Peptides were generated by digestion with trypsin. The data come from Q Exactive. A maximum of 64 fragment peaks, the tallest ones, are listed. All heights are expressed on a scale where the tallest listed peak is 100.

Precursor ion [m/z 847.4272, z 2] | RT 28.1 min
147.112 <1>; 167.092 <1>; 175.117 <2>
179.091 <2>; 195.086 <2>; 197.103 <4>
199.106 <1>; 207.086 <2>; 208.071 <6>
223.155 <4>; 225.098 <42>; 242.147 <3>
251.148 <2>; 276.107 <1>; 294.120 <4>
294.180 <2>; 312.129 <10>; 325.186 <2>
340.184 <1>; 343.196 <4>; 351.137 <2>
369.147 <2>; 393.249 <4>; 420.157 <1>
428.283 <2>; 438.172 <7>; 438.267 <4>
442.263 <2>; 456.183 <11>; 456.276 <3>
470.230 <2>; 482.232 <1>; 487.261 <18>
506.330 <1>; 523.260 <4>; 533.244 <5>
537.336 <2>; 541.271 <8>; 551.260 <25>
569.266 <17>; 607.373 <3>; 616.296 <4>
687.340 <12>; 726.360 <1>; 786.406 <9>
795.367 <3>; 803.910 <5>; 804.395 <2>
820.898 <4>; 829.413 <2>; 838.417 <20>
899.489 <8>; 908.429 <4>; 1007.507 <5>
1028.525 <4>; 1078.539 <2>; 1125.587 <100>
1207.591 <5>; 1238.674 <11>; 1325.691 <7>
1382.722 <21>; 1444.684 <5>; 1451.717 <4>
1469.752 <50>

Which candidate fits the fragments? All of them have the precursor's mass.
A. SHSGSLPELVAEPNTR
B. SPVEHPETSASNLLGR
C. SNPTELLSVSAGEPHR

Option A. A count of matched b and y ions gives 23 for A, 2 for B and 4 for C.

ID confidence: high, 99%
Peak assignments: 175.117 is y(1)+, 197.103 is a(2)+, 207.086 is b(2)-H2O+, 225.098 is b(2)+, 294.120 is b(3)-H2O+, 312.129 is b(3)+, 340.184 is int LPE, 351.137 is b(4)-H2O+, 369.147 is b(4)+, 438.172 is b(5)-H2O+, 456.183 is b(5)+, 470.230 is y(4)-NH3+, 487.261 is y(4)+, 541.271 is a(6)+, 551.260 is b(6)-H2O+, 569.266 is b(6)+, 616.296 is y(5)+, 687.340 is y(6)+, 786.406 is y(7)+, 795.367 is b(8)+, 803.910 is y(15)++, 838.417 is p-H2O++, 899.489 is y(8)+, 908.429 is b(9)+, 1007.507 is b(10)+, 1028.525 is y(9)+, 1078.539 is b(11)+, 1125.587 is y(10)+, 1207.591 is b(12)+, 1238.674 is y(11)+, 1325.691 is y(12)+, 1382.722 is y(13)+, 1469.752 is y(14)+